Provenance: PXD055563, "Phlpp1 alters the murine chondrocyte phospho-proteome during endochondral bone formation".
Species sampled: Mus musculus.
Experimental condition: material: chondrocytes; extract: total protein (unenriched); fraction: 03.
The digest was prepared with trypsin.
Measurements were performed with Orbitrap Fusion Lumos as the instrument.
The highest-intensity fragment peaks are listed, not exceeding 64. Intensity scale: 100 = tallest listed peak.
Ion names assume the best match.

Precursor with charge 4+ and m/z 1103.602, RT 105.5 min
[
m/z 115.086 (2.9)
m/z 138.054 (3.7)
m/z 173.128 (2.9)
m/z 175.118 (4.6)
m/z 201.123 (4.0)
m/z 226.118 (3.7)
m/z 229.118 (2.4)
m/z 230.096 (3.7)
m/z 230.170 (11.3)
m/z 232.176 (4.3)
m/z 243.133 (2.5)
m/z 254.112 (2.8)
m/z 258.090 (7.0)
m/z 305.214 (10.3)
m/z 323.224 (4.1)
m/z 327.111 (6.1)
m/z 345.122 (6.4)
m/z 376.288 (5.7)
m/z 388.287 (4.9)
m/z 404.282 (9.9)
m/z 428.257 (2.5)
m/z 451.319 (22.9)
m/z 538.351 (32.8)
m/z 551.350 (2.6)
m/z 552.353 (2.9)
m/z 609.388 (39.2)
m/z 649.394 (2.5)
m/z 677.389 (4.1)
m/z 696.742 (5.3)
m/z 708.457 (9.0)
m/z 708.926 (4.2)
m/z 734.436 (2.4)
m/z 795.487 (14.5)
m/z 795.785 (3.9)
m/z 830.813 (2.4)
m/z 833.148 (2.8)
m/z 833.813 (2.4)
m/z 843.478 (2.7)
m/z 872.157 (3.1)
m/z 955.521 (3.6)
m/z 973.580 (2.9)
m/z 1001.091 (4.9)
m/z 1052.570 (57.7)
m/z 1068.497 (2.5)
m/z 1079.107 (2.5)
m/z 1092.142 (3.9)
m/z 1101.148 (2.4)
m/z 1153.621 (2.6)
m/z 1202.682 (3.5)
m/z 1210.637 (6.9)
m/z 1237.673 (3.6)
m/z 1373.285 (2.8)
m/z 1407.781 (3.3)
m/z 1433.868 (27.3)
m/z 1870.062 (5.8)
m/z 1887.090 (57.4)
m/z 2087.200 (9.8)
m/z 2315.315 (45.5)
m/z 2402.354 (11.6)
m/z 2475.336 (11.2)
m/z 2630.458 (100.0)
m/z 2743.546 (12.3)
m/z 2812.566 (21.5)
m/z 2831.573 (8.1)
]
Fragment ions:
internal LS-CO 173.128
internal LS 201.123
internal PQ 226.118
internal LD 229.118
internal PC[+57.0215]-CO 230.096
internal LE 243.133
internal PC[+57.0215] 258.090
tag ion 305.214
internal PC[+57.0215]S-H2O 327.111
internal PC[+57.0215]S 345.122
y1 451.319
y2 538.351
y3 609.388
a3 649.394
b3 677.389
y4 708.457
b7-NH3++ 708.926
y5 795.487
y6 955.521
y7 1052.570
b14-NH3++ 1092.142
y8 1153.621
y9 1210.637
b7 1433.868
b11-NH3 1870.062
b11 1887.090
b13 2087.200
b15 2315.315
b16 2402.354
b18 2630.458
b19 2743.546
b20-H2O 2812.566
Match: [+304.2071]-SREPQVK[+304.2071]PQLDLSIDSLDLSLEEGTPC[+57.0215]SVASK[+304.2071] (firm, 99%)
PTMs: a TMTpro tag on the N-terminus, a TMTpro tag on K7, carbamidomethylation on C27 and a TMTpro tag on K32
Formula: C172[13C]21H323N43[15N]6O64S
Calculated mass: 4410.3774 Da
Explained intensity: 80%
Cleavages seen: 17 of 31
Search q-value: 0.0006
Organism: Mus musculus
Order not fixed by the main ion series: S1-E3, P4-K7, P8-D11, L12-S13, I14-D15, L17-D18, S20-E23